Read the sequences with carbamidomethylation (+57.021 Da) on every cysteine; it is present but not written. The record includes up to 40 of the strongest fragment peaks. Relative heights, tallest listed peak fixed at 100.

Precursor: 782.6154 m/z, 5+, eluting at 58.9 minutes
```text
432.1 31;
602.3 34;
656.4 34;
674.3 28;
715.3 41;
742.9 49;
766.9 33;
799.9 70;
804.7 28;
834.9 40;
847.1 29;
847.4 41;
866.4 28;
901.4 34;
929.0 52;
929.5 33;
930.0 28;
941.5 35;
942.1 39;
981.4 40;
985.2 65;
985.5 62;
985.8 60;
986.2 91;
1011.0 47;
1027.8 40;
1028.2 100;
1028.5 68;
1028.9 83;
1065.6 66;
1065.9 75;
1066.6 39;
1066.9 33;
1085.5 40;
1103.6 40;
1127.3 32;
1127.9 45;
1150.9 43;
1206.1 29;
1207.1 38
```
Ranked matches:
  VGSSEAALLQMLGIKPFFYGMAIVKIYDKGEVYDR	high, 99%
PTMs: none; Chemical formula: C181H282N42O50S2; Precursor mass error: +3.8 ppm; Bonds covered: 11 of 34; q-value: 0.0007
Fragment ions:
```text
432.1 31 unknown;
602.3 34 b7;
656.4 34 unknown;
674.3 28 y17³⁺;
715.3 41 b8;
742.9 49 unknown;
766.9 33 unknown;
799.9 70 unknown;
804.7 28 y20³⁺;
834.9 40 unknown;
847.1 29 unknown;
847.4 41 y21³⁺;
866.4 28 y7;
901.4 34 unknown;
929.0 52 unknown;
929.5 33 unknown;
930.0 28 unknown;
941.5 35 unknown;
942.1 39 unknown;
981.4 40 y8;
985.2 65 unknown;
985.5 62 y25³⁺;
985.8 60 unknown;
986.2 91 unknown;
1011.0 47 y17²⁺;
1027.8 40 unknown;
1028.2 100 y26³⁺;
1028.5 68 unknown;
1028.9 83 unknown;
1065.6 66 unknown;
1065.9 75 y27³⁺;
1066.6 39 unknown;
1066.9 33 unknown;
1085.5 40 unknown;
1103.6 40 y28³⁺;
1127.3 32 y29³⁺;
1127.9 45 unknown;
1150.9 43 y30³⁺;
1206.1 29 y20²⁺;
1207.1 38 unknown
```

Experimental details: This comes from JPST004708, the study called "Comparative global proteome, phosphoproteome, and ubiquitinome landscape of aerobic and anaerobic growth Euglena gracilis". Organism of origin: Euglena gracilis. Conditions of this sample: strain: NIES-48; material: cells; treatment: aerobic; medium: nitrogen-free modified Cramer-Myers medium pH 3.5; extract: K-epsilon-GG ubiquitin remnant peptide enrichment; method: timsTOF HT, 60 min gradient, DDA. Digestion enzyme: trypsin. Fragments were measured at unit resolution, so match them within 0.5 m/z.